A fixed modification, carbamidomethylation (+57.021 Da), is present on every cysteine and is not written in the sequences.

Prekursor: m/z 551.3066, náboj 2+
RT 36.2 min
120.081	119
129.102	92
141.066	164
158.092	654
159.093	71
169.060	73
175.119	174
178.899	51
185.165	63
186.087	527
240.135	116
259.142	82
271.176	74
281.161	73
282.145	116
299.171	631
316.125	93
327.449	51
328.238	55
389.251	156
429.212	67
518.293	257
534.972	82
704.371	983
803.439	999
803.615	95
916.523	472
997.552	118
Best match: NALVWELTR (99%)
Modified residues: none
Mass error: +0.7 ppm
Matched intensity: 83%
Backbone bonds with an ion: 6 of 8
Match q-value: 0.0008
Measured neutral mass: 1100.599 Da
Cleavage: one end was not made by the enzyme
Ions assigned: 158.092 is a2, 159.093 is imm W, 169.060 is b2-NH3, 175.119 is y1, 186.087 is b2, 259.142 is y2-NH3, 271.176 is a3, 281.161 is b3-H2O, 282.145 is b3-NH3, 299.171 is b3, 389.251 is y3, 429.212 is int WEL, 518.293 is y4, 704.371 is y5, 803.439 is y6, 916.523 is y7

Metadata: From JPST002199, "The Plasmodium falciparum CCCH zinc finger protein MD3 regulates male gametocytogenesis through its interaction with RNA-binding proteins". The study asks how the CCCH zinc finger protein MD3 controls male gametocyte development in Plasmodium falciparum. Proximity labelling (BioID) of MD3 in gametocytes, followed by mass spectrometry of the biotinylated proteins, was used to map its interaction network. Digestion protease: trypsin. Precursor fragmentation: HCD.